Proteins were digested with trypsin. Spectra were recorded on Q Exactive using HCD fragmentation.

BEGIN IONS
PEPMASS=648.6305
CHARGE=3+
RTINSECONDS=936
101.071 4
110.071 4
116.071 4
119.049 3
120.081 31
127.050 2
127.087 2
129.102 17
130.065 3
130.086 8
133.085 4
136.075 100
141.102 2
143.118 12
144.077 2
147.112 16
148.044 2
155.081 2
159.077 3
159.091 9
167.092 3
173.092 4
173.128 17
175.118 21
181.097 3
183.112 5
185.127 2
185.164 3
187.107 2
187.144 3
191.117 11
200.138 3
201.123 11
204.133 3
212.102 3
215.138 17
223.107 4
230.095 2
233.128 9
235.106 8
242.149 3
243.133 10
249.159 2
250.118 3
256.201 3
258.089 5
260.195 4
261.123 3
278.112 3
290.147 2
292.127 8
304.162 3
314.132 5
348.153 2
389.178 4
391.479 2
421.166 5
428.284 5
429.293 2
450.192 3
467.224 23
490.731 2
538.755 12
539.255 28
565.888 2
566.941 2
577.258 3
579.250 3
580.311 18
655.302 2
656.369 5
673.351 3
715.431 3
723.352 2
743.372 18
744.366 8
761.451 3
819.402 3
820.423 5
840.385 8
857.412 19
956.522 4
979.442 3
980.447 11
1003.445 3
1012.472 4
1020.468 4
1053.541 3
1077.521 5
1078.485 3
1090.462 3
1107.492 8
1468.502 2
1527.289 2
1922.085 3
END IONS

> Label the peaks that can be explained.
* 101.071 = immonium Q
* 136.075 = immonium Y
* 175.118 = y1
* 292.127 = b2
* 304.162 = y2
* 348.153 = internal PYS
* 421.166 = b3
* 450.192 = y3-NH3
* 467.224 = y3
* 577.258 = b5
* 580.311 = y4
* 743.372 = y5
* 840.385 = y6-NH3
* 857.412 = y6
* 1003.445 = y7-NH3
* 1020.468 = y7
* 1107.492 = y8

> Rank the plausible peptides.
YQEVGPYSYNYIYER
Certainty: very high
Not ruled out: none in contention

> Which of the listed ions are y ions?
y1, y2, y3, y4, y5, y6, y7 and y8.

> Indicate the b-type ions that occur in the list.
b2, b3 and b5.

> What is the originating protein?
Lysosome membrane protein 2-B (lmpB, Q9BKJ9, Dictyostelium discoideum), residues 91 to 105.